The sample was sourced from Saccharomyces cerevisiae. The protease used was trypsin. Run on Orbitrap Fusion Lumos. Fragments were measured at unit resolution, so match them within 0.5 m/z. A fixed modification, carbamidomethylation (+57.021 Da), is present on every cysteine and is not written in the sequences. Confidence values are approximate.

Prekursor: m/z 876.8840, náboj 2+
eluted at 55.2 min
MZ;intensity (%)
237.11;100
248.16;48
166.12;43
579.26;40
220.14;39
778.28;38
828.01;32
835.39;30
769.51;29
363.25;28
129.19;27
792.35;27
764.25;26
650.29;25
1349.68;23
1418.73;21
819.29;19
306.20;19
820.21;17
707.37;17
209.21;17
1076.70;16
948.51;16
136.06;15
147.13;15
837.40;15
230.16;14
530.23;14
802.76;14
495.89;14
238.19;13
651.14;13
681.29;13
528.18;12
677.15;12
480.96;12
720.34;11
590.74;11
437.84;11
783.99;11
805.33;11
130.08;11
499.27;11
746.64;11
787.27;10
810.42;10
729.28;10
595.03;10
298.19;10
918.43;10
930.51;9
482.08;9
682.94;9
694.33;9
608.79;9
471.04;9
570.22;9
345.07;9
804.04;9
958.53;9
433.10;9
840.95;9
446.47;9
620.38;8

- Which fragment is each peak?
  129.19 [y1-H2O], 147.13 [y1], 209.21 [a2], 230.16 [y2-H2O], 237.11 [b2], 248.16 [y2], 306.20 [b3-H3PO4], 363.25 [y3 or b4-H3PO4], 433.10 [a4], 446.47 [b9-H3PO4++], 530.23 [b5-H2O], 579.26 [y5 or b6-H3PO4], 650.29 [y6], 651.14 [y6 13C], 677.15 [b6], 707.37 [b7-H3PO4], 764.25 [y7], 778.28 [y15-H3PO4++], 787.27 [b7-H2O], 805.33 [b7], 828.01 [prec-H3PO4++], 835.39 [y8], 918.43 [b8], 930.51 [y9-H2O], 948.51 [y9], 1349.68 [y13], 1418.73 [y14-H3PO4]

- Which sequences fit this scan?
  1) VHS(+79.97)GSEQLANASEDTK, probability 95%

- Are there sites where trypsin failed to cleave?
  The peptide contains none.

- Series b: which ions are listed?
  b2, b6, b7 and b8.

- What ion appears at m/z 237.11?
  That peak, m/z 237.11, is b2: the first 2 residues (VH), charge 1+.

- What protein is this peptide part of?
  Ran-specific GTPase-activating protein 2 (YRB2, P40517), residues 177 to 192.